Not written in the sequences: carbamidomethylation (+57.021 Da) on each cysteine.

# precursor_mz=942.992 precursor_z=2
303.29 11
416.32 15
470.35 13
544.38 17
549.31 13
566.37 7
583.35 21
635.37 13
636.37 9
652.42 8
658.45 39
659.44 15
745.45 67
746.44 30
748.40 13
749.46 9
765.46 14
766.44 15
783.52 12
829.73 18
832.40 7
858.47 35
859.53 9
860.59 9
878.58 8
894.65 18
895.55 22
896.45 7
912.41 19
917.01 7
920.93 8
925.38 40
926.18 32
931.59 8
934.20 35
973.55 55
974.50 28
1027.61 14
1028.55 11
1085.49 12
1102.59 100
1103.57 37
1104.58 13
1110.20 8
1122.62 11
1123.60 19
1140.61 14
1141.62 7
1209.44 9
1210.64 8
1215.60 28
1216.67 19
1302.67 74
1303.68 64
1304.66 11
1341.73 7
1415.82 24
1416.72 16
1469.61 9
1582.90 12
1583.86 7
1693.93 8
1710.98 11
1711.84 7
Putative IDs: {"LNNQLSIEDLSNQIQR": "99%"}
Theoretical neutral mass: 1883.9701 Da; Explained intensity: 80%; Neutral mass: 1883.969 Da; Order not shown by the fragments: L1-N2, N3-Q4
Peak assignments:
303.29 11 y2
416.32 15 y3
470.35 13 b4
544.38 17 y4
549.31 13 n/a
566.37 7 b5-NH3
583.35 21 b5
635.37 13 n/a
636.37 9 n/a
652.42 8 b6-H2O
658.45 39 y5
659.44 15 y5+i
745.45 67 y6
746.44 30 y6+i
748.40 13 n/a
749.46 9 n/a
765.46 14 b7-H2O
766.44 15 b7-NH3
783.52 12 b7
829.73 18 y14²⁺
832.40 7 n/a
858.47 35 y7
859.53 9 y7+i
860.59 9 n/a
878.58 8 n/a
894.65 18 n/a
895.55 22 b8-NH3
896.45 7 b8-NH3+i
912.41 19 b8
917.01 7 n/a
920.93 8 n/a
925.38 40 n/a
926.18 32 n/a
931.59 8 n/a
934.20 35 precursor-H2O²⁺
973.55 55 y8
974.50 28 y8+i
1027.61 14 b9
1028.55 11 b9+i
1085.49 12 y9-NH3
1102.59 100 y9
1103.57 37 y9+i
1104.58 13 n/a
1110.20 8 n/a
1122.62 11 b10-H2O
1123.60 19 b10-NH3
1140.61 14 b10
1141.62 7 b10+i
1209.44 9 n/a
1210.64 8 n/a
1215.60 28 y10
1216.67 19 y10+i
1302.67 74 y11
1303.68 64 y11+i
1304.66 11 n/a
1341.73 7 b12
1415.82 24 y12
1416.72 16 y12+i
1469.61 9 n/a
1582.90 12 b14
1583.86 7 b14+i
1693.93 8 b15-NH3
1710.98 11 b15
1711.84 7 b15+i

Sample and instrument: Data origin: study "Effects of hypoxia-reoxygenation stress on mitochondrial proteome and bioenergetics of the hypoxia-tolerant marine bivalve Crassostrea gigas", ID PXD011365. The origin of the sample is Magallana gigas. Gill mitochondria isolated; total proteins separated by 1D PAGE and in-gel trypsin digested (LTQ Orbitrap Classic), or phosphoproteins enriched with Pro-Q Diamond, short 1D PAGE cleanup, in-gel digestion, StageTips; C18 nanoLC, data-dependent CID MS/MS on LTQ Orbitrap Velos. enzyme=trypsin. MS2 resolution: low (0.5 m/z tolerance).